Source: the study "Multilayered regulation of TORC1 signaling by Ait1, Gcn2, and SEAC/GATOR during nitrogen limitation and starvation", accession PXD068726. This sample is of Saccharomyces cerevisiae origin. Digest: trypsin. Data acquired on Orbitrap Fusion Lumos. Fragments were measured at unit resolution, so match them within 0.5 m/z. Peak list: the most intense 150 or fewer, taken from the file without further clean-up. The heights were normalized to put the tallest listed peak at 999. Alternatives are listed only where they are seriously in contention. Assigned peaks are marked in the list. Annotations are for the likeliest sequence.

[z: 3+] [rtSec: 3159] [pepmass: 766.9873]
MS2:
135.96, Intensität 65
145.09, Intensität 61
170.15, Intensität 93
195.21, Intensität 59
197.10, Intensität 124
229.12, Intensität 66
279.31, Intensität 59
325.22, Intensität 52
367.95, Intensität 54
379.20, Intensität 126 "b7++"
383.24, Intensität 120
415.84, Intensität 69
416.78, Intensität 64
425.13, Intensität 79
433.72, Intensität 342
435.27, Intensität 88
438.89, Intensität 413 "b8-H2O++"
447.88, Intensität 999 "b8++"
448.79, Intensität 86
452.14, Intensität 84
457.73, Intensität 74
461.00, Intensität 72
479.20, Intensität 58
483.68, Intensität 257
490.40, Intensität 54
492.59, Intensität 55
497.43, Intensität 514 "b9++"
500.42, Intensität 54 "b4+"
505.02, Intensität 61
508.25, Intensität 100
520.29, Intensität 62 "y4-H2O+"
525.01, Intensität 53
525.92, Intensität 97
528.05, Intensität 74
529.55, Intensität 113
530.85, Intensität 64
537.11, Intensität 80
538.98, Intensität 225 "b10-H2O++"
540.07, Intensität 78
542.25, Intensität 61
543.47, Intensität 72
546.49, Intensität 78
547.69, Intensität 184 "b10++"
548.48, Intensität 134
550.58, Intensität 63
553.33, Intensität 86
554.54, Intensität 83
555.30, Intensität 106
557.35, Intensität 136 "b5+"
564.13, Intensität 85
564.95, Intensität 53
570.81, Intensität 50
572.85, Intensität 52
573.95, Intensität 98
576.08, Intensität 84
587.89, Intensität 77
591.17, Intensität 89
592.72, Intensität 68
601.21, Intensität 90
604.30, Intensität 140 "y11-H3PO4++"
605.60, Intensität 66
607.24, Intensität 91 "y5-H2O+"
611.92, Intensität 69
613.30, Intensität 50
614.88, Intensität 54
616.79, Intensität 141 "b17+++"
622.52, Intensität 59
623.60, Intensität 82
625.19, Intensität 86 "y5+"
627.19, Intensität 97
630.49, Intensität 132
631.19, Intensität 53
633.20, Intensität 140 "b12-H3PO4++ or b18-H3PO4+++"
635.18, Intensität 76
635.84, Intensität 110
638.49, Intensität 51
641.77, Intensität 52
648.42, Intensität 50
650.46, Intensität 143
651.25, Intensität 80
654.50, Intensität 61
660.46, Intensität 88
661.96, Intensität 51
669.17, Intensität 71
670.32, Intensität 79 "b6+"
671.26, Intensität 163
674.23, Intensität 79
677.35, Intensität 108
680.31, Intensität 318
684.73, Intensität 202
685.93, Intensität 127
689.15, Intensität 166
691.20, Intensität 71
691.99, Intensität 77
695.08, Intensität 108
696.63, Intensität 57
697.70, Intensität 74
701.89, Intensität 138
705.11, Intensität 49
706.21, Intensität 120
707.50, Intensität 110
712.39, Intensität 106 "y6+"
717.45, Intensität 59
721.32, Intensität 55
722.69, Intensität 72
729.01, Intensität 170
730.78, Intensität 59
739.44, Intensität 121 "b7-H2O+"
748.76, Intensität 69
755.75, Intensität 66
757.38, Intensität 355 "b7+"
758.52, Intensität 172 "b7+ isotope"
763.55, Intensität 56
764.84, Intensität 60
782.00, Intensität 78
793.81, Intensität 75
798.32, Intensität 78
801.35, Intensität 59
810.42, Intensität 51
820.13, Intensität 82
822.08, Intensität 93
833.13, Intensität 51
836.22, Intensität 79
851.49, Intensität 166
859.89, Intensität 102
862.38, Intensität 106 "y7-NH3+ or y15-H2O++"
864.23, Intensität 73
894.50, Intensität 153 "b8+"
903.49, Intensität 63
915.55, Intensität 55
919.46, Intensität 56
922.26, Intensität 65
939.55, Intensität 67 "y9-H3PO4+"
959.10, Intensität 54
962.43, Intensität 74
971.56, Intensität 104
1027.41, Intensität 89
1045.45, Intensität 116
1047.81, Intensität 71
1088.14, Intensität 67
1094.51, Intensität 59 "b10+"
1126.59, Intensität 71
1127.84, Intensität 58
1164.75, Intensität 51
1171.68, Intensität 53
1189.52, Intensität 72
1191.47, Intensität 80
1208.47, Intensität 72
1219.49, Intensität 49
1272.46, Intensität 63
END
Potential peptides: {"RSQQGLSHVTS[+79.9663]TGS[+79.9663]SSSM[+15.9949]ER via the M+1 peak": "long shot, 15%", "RSQQGLSHVTST[+79.9663]GS[+79.9663]SSSM[+15.9949]ER via the M+1 peak": "long shot, 10%", "RSQQGLSHVT[+79.9663]STGS[+79.9663]SSSM[+15.9949]ER via the M+1 peak": "long shot, 5%", "RSQQGLSHVTS[+79.9663]T[+79.9663]GSSSSM[+15.9949]ER via the M+1 peak": "long shot, 5%"}
The peaks do not settle the modification site.
Observed mass: 2297.940 Da (M+1 peak)